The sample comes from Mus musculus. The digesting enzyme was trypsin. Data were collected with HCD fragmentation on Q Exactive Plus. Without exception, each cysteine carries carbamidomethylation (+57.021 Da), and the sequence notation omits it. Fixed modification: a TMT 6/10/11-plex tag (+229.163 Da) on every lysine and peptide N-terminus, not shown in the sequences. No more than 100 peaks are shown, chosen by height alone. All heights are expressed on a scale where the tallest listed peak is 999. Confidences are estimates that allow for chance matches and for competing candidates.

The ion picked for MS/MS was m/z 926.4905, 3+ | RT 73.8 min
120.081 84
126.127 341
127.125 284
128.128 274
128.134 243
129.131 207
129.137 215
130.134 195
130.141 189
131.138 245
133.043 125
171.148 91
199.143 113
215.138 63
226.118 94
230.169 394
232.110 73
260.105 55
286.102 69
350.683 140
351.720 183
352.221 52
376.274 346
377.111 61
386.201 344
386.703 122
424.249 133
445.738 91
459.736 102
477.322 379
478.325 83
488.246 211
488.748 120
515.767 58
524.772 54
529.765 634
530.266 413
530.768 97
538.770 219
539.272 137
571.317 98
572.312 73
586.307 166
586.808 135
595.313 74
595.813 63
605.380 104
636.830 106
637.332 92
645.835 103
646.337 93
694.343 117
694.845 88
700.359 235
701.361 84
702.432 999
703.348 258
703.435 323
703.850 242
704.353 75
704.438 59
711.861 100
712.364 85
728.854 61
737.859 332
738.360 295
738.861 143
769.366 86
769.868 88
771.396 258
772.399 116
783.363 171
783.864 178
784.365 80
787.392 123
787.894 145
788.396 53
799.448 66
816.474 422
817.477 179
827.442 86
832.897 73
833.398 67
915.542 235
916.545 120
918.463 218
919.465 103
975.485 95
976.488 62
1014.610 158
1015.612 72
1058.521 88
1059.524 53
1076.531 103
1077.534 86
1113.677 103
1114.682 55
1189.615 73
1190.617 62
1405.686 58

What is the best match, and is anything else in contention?
GHFEAFGTLTDCVVVVNPQTK
Reliability: confident, 99%

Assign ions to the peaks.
{"120.081": "imm(F)", "126.127": "reporter", "127.125": "reporter", "128.128": "reporter", "128.134": "reporter", "129.131": "reporter", "129.137": "reporter", "130.134": "reporter", "130.141": "reporter", "131.138": "reporter", "133.043": "imm(C(cam))", "171.148": "internal VV-CO", "199.143": "internal VV", "215.138": "internal TL", "226.118": "internal PQ", "230.169": "whole tag", "232.110": "internal CV-CO", "260.105": "internal CV", "350.683": "b4++", "351.720": "y4++", "352.221": "y4++ iso1", "376.274": "y1+", "377.111": "internal TDC", "386.201": "b5++", "386.703": "b5++ iso1", "424.249": "b2+", "459.736": "b6++", "477.322": "y2+", "478.325": "y2+ iso1", "488.246": "b7++", "488.748": "b7++ iso1", "529.765": "b8-H2O++", "530.266": "b8-H2O++ iso1", "530.768": "b8-H2O++ iso2", "538.770": "b8++", "539.272": "b8++ iso1", "571.317": "b3+", "586.307": "b9-H2O++", "586.808": "b9-H2O++ iso1", "595.313": "b9++", "595.813": "b9++ iso1", "605.380": "y3+", "636.830": "b10-H2O++", "637.332": "b10-H2O++ iso1", "645.835": "b10++", "646.337": "b10++ iso1", "694.343": "b11-H2O++", "694.845": "b11-H2O++ iso1", "700.359": "b4+", "701.361": "b4+ iso1", "702.432": "y4+", "703.348": "b11++", "703.435": "y4+ iso1", "703.850": "b11++ iso1", "704.353": "b11++ iso2", "704.438": "y4+ iso2", "771.396": "b5+", "772.399": "b5+ iso1", "783.363": "b12++", "783.864": "b12++ iso1", "784.365": "b12++ iso2", "799.448": "y5-NH3+", "816.474": "y5+", "817.477": "y5+ iso1", "832.897": "b13++", "833.398": "b13++ iso1", "915.542": "y6+", "916.545": "y6+ iso1", "918.463": "b6+", "919.465": "b6+ iso1", "975.485": "b7+", "976.488": "b7+ iso1", "1014.610": "y7+", "1015.612": "y7+ iso1", "1058.521": "b8-H2O+", "1059.524": "b8-H2O+ iso1", "1076.531": "b8+", "1077.534": "b8+ iso1", "1113.677": "y8+", "1114.682": "y8+ iso1", "1189.615": "b9+", "1190.617": "b9+ iso1", "1405.686": "b11+"}

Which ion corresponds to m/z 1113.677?
The peak at m/z 1113.677 comes from y8+, that is, the last 8 residues (VVVNPQTK), charge 1+.

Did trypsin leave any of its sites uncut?
The peptide contains none.

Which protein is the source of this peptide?
Heterogeneous nuclear ribonucleoprotein A0 (Hnrnpa0, Q9CX86), residues 25 to 45.